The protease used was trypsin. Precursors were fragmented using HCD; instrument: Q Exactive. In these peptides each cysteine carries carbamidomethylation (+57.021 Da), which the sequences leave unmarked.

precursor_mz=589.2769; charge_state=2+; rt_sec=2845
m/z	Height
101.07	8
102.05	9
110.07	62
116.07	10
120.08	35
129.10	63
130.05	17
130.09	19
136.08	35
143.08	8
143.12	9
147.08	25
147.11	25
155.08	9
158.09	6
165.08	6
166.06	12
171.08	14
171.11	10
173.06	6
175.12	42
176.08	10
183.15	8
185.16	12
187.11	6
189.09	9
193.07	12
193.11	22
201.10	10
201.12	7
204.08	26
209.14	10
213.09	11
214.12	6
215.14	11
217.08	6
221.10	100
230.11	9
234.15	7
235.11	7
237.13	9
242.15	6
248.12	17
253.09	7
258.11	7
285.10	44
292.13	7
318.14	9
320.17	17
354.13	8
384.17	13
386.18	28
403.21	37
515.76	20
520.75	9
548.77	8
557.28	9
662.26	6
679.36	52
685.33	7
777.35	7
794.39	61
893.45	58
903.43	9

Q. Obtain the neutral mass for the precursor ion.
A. (m/z − 1.00728) × 2 = 1176.539 Da.

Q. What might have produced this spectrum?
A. M(ox)HVDYIPMR (confidence 0.99)

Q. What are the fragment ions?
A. 175.12 = y(1) +R, 403.21 = y(3) +PM, 679.36 = y(5) +YI, 794.39 = y(6) +D, 893.45 = y(7) +V, 515.76 = y(8) 2+ +H, 285.10 = b(2) +M(ox)H, 384.17 = b(3) +V, 662.26 = b(5) +DY, 158.09 = y(1)-NH3, 386.18 = y(3)-NH3, 777.35 = y(6)-NH3, 221.10 = b(2)-CH4SO, 320.17 = b(3)-CH4SO, 557.28 = precursor-CH4SO 2+, 209.14 = internal HV-CO, 237.13 = internal HV, 110.07 = imm. H, 136.08 = imm. Y

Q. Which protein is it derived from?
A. hydroxyacylglutathione hydrolase (DASC09_052520, A0AAV5QU57, Saccharomycopsis crataegensis), residues 24 to 32.

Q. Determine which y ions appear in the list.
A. y1, y3, y5, y6, y7 and y8.

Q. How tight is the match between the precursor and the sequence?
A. A theoretical m/z of 589.2783 puts the error at -2.3 ppm.

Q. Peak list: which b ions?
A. b2, b3 and b5.